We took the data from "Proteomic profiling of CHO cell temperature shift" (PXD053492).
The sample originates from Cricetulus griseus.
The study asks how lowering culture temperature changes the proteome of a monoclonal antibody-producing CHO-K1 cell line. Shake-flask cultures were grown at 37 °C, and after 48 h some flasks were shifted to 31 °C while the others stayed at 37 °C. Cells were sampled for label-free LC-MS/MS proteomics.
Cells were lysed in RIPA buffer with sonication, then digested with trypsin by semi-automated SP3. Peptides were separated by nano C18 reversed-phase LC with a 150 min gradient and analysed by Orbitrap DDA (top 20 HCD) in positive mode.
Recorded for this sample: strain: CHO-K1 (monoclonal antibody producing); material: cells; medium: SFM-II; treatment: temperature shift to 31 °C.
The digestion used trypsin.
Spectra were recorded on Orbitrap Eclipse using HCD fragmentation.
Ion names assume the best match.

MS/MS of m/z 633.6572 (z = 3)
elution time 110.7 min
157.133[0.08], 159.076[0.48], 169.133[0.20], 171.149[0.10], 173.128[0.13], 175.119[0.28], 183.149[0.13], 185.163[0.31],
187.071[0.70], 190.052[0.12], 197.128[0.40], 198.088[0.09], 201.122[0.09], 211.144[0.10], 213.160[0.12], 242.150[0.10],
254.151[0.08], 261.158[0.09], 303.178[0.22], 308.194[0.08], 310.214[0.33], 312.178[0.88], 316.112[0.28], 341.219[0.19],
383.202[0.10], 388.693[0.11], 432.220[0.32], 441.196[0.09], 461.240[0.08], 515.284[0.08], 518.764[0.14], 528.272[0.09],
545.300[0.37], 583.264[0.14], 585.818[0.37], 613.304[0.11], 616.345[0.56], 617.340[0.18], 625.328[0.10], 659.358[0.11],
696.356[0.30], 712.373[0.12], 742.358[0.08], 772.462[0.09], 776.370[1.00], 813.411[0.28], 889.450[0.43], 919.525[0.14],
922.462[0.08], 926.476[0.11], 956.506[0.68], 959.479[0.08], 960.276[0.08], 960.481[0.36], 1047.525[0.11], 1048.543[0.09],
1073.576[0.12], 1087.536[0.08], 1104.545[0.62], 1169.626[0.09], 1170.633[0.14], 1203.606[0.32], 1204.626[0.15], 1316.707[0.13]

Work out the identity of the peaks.
175.119: y1, 303.178: y2, 432.220: y3, 545.300: y4, 616.345: y5, 776.370: y6, 388.693: y6²⁺, 889.450: y7, 960.481: y8, 1047.525: y9, 1104.545: y10, 1203.606: y11, 1316.707: y12, 187.071: b2, 316.112: b3, 583.264: b6, 696.356: b7, 528.272: y4-NH3, 1087.536: y10-NH3, 159.076: a2, 169.133: internal PV-CO, 185.163: internal VI-CO, 197.128: internal PV, 213.160: internal VI, 310.214: internal PVI

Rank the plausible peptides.
GEEAPVIVGSALC(cam)ALEQR
Confidence: 99%

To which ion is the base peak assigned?
m/z 776.370 represents y6, namely the last 6 residues (CALEQR), charge 1+.